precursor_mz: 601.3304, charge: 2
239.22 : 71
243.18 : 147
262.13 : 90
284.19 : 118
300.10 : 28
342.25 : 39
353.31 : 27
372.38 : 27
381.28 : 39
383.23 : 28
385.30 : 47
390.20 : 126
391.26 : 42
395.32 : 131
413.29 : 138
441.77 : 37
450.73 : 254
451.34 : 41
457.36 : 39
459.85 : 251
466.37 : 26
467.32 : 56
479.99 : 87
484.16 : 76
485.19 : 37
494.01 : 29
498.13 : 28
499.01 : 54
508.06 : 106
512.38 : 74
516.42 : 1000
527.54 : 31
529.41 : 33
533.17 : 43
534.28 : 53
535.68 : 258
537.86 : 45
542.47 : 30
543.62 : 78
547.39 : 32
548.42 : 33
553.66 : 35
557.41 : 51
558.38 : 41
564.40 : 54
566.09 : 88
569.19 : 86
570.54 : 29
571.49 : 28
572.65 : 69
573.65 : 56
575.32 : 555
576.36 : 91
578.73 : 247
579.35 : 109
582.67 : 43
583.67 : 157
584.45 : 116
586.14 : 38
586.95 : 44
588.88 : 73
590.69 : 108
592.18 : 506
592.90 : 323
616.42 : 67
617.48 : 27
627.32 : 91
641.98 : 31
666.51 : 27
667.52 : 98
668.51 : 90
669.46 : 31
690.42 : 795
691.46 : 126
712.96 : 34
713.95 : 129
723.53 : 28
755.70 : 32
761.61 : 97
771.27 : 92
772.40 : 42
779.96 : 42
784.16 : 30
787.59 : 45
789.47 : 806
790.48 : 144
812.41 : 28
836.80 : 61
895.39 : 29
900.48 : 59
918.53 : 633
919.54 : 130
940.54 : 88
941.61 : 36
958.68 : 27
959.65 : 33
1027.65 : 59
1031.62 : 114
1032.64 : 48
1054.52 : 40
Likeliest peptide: GLLEVDK[Carbamidomethyl]QSR, 0.90
Modifications: carbamidomethylation on K7; Molecular formula: C50H88N16O18; Calculated monoisotopic mass: 1200.6463 Da; Mass error: -0.0 ppm; Explained intensity: 57%; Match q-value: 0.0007
Fragment ions:
ion	m/z
y2	262.13
y3	390.20
y4	575.32
y5	690.42
y6	789.47
y7	918.53
y7^2+	459.85
y8	1031.62
y8^2+	516.42
b3	284.19
b4	413.29
b5	512.38
b6	627.32
b7	812.41
b8	940.54
b9	1027.65
y7-H2O	900.48
b4-H2O	395.32
a4	385.30
precursor-H2O^2+	592.18
y3 isotope	391.26
y4 isotope	576.36
y5 isotope	691.46
y6 isotope	790.48
y7 isotope	919.54
b8 isotope	941.61
y8 isotope	1032.64

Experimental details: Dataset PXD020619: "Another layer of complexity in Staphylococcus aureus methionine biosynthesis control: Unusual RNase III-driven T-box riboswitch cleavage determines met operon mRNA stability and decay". Sample source (organism): Staphylococcus aureus subsp. aureus str. Newman. The sample: strain: Newman; material: cells; medium: chemically defined medium without methionine; treatment: methionine addition after methionine deprivation; dose: 10 mM methionine; time: 60 min after methionine addition; method: Orbitrap Elite, label-free. Digestion: trypsin. Fragmentation used: CID. Fragment masses are of low resolution, good to about 0.5 m/z.